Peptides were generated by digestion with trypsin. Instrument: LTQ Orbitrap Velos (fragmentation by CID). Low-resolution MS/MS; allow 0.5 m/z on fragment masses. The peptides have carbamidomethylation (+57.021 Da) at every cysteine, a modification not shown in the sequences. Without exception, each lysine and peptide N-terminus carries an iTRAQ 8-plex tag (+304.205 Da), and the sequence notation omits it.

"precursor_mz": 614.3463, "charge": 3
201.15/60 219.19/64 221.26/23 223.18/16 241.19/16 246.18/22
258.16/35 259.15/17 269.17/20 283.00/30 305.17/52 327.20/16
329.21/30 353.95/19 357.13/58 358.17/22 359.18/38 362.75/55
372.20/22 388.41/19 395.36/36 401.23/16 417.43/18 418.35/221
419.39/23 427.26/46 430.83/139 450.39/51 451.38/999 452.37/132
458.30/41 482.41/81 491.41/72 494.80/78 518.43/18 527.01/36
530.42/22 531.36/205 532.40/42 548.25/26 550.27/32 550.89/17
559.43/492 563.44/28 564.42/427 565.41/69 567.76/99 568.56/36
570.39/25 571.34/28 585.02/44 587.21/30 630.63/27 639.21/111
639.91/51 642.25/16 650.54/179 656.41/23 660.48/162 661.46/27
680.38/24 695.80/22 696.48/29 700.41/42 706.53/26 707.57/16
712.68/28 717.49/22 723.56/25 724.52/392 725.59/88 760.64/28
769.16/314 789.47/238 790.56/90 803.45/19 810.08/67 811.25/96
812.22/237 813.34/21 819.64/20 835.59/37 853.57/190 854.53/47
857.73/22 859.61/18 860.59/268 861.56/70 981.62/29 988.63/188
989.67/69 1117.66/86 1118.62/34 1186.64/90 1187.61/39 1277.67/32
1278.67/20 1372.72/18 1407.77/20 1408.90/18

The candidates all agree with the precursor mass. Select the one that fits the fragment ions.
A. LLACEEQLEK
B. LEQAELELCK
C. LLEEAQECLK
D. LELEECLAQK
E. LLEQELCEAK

C.

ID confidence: secure
Marked peaks:
- 362.75: y(3)^2+
- 418.35: b(1)
- 419.39: b(1) 13C
- 427.26: y(4)^2+
- 430.83: b(5)^2+
- 451.38: y(1)
- 452.37: y(1) 13C
- 482.41: y(5)-H2O^2+
- 491.41: y(5)^2+
- 494.80: b(6)^2+
- 527.01: y(6)^2+
- 531.36: b(2)
- 532.40: b(2) 13C
- 559.43: b(7)^2+
- 564.42: y(2)
- 565.41: y(2) 13C
- 639.21: b(8)^2+
- 660.48: b(3)
- 661.46: b(3) 13C
- 724.52: y(3)
- 725.59: y(3) 13C
- 789.47: b(4)
- 790.56: b(4) 13C
- 835.59: y(4)-H2O
- 853.57: y(4)
- 854.53: y(4) 13C
- 860.59: b(5)
- 861.56: b(5) 13C
- 981.62: y(5)
- 988.63: b(6)
- 989.67: b(6) 13C
- 1117.66: b(7)
- 1118.62: b(7) 13C
- 1277.67: b(8)
- 1278.67: b(8) 13C